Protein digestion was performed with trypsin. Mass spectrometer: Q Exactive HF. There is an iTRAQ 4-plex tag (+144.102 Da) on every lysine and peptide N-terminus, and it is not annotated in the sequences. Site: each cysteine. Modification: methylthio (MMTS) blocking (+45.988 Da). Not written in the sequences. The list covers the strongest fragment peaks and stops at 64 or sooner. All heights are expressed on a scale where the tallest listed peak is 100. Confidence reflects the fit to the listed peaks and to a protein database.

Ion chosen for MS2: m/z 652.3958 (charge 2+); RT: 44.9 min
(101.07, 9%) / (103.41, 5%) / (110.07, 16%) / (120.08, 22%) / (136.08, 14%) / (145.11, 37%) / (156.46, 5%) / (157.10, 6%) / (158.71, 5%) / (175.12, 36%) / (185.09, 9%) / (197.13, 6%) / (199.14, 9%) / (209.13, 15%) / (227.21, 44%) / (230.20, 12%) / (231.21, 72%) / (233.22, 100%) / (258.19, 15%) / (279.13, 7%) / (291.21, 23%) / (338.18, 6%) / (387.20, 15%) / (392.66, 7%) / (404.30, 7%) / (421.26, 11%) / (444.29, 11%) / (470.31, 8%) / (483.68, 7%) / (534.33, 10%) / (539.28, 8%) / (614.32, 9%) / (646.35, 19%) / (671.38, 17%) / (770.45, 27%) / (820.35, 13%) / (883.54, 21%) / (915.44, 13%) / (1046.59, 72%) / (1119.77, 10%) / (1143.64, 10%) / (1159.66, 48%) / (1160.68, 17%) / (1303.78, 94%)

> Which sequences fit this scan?
LYLVNSPVVR
Estimated confidence: near certain, 99%

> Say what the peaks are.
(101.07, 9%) unknown / (103.41, 5%) unknown / (110.07, 16%) unknown / (120.08, 22%) unknown / (136.08, 14%) immonium Y / (145.11, 37%) cleaved tag / (156.46, 5%) unknown / (157.10, 6%) unknown / (158.71, 5%) unknown / (175.12, 36%) y1 / (185.09, 9%) unknown / (197.13, 6%) unknown / (199.14, 9%) unknown / (209.13, 15%) unknown / (227.21, 44%) unknown / (230.20, 12%) a1 / (231.21, 72%) unknown / (233.22, 100%) unknown / (258.19, 15%) b1 / (279.13, 7%) unknown / (291.21, 23%) unknown / (338.18, 6%) unknown / (387.20, 15%) unknown / (392.66, 7%) unknown / (404.30, 7%) unknown / (421.26, 11%) b2 / (444.29, 11%) unknown / (470.31, 8%) y4 / (483.68, 7%) unknown / (534.33, 10%) b3 / (539.28, 8%) unknown / (614.32, 9%) unknown / (646.35, 19%) unknown / (671.38, 17%) y6 / (770.45, 27%) y7 / (820.35, 13%) unknown / (883.54, 21%) y8 / (915.44, 13%) unknown / (1046.59, 72%) y9 / (1119.77, 10%) unknown / (1143.64, 10%) unknown / (1159.66, 48%) unknown / (1160.68, 17%) unknown / (1303.78, 94%) precursor

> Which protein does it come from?
isoleucine--tRNA ligase (TRITD_7Bv1G218730, A0A9R1C6E5, Triticum turgidum), residues 651 to 660; the same sequence is also encoded elsewhere (other genes: 9).